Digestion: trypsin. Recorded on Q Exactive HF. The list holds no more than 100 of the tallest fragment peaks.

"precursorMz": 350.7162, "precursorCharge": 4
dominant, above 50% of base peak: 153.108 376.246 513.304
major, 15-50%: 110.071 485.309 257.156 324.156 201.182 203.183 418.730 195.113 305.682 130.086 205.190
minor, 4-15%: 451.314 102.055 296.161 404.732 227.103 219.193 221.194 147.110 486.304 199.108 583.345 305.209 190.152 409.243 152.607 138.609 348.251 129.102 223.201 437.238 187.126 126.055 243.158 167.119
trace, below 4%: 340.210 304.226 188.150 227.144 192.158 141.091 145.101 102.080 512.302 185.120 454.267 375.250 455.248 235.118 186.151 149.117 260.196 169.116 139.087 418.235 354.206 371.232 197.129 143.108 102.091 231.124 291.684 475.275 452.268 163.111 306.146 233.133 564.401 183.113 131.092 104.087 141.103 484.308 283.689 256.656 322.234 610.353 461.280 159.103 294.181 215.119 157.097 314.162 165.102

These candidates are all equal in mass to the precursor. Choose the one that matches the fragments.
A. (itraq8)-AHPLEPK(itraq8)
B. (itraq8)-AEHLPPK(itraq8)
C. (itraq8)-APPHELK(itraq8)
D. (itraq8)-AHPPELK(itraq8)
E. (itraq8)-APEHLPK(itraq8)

D, namely (itraq8)-AHPPELK(itraq8). The matched b and y ions number 7 for A, 3 for B, 6 for C, 10 for D and 3 for E.

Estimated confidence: near certain
Matched peaks:
m/z 102.055: imm E
m/z 110.071: imm H
m/z 257.156: b2²⁺
m/z 305.209: intact tag
m/z 305.682: b3²⁺
m/z 348.251: a1
m/z 354.206: b4²⁺
m/z 376.246: b1
m/z 418.730: b5²⁺
m/z 437.238: PPEL internal
m/z 451.314: y1
m/z 475.275: b6²⁺
m/z 485.309: a2
m/z 513.304: b2
m/z 564.401: y2
m/z 610.353: b3